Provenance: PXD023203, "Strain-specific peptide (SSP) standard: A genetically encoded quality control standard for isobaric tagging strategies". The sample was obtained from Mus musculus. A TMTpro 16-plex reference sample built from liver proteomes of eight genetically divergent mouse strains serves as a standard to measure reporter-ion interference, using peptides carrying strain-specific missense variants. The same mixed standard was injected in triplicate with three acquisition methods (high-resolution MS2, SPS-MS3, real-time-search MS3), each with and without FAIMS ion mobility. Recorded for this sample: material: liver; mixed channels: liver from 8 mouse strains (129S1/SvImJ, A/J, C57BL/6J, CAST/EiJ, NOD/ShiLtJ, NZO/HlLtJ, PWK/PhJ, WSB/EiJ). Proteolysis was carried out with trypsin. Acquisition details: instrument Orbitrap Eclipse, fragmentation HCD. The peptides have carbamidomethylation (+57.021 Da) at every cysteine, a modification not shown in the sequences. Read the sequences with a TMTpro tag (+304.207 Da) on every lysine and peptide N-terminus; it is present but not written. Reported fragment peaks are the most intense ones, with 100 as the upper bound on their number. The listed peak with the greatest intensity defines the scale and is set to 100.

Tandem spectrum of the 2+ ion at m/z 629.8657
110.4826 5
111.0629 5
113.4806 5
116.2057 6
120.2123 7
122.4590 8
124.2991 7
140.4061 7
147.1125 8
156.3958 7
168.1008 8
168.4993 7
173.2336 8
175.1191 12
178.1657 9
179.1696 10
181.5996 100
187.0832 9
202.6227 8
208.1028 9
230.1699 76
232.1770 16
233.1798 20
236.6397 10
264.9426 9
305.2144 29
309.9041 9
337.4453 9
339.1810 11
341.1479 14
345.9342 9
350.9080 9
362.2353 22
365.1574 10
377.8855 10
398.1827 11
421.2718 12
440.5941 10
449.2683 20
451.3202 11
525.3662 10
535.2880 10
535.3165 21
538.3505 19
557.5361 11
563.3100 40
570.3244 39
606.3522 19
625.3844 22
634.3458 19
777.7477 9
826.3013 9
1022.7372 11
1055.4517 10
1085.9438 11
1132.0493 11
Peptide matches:
  GSNASSK (0.98)
Calculated monoisotopic mass: 1257.7174 Da
Precursor error: -0.4 ppm
Intensity explained: 28%
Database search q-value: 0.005
Protein match: Peroxisomal 2,4-dienoyl-CoA reductase [(3E)-enoyl-CoA-producing] (Decr2, Q9WV68)
Residues: 222-228
Taxon: Mus musculus
Stretches of unproven order: none
Fragment matches:
* 451.3202 = y(1) +K
* 538.3505 = y(2) +S
* 625.3844 = y(3) +S
* 362.2353 = b(1) +G
* 449.2683 = b(2) +S
* 563.3100 = b(3) +N
* 634.3458 = b(4) +A
* 421.2718 = a(2)
* 535.3165 = a(3)
* 606.3522 = a(4)
* 305.2144 = intact tag